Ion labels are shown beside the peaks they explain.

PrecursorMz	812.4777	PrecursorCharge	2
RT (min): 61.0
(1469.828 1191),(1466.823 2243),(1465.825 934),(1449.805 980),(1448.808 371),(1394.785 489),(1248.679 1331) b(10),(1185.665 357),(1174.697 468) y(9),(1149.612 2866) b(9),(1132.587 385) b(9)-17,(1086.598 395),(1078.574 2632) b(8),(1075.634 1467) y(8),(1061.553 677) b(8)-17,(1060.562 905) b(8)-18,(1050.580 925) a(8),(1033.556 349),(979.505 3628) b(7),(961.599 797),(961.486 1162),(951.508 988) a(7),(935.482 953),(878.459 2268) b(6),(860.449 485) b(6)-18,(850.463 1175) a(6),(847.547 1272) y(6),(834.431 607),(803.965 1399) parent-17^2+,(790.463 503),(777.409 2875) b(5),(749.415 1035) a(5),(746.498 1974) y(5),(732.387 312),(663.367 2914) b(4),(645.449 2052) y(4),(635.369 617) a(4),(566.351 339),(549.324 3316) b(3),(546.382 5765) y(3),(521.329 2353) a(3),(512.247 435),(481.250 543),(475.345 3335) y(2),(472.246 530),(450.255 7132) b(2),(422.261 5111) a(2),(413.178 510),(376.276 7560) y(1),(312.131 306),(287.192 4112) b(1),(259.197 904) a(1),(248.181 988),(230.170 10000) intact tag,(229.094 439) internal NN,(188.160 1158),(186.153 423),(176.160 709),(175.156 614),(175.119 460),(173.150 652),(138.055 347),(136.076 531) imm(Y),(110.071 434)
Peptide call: (tmt)-GYVNNTTVAVK(tmt) (high, 99%)
Mods: a TMT 6/10/11-plex tag on the N-terminus and a TMT 6/10/11-plex tag on K11
Formula: C67[13C]8H124N16[15N]2O21
Precursor mass error: +0.7 ppm
Cleavages seen: 10 of 10
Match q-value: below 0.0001
Protein: Interleukin-1 receptor-associated kinase 4 (IRAK4, Q9NWZ3)
Residues: 203-213
Taxon: Homo sapiens
Neutral mass: 1622.941 Da

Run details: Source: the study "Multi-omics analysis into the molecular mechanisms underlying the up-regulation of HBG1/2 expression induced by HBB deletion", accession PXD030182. organism=Homo sapiens. Experimental condition: strain: HUDEP2; material: cells; mixed conditions: wild type and HBB knockout. The digestion used trypsin. Spectra were recorded on LTQ Orbitrap using HCD fragmentation.